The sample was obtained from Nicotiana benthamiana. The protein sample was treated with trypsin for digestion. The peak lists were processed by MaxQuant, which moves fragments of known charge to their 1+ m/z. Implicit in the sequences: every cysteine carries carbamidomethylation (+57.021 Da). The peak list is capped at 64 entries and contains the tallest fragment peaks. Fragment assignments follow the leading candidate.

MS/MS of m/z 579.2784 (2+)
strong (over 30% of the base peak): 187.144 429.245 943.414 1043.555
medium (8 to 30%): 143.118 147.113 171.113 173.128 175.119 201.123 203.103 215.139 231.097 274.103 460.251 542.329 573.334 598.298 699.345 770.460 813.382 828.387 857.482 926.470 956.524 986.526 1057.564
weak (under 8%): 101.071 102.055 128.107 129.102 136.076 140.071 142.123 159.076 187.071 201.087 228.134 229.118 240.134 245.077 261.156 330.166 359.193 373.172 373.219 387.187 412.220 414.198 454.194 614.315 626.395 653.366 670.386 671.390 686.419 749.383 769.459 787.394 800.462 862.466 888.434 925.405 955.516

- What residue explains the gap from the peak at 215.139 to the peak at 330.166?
  The spacing comes out at 115.027. That corresponds to aspartate (D), residue mass 115.027.

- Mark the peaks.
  {"y1 +R": 175.119, "y4 +PYY": 598.298, "y5 +T": 699.345, "y6 +E": 828.387, "y7 +D": 943.414, "b2 +TI": 215.139, "b3 +D": 330.166, "y7-H2O": 925.405, "a2": 187.144, "E immonium": 102.055, "Y immonium": 136.076}

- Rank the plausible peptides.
  - TIDETPYYR, confident

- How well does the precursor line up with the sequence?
  The calculated value is m/z 579.2773, and the resulting error is +1.9 ppm.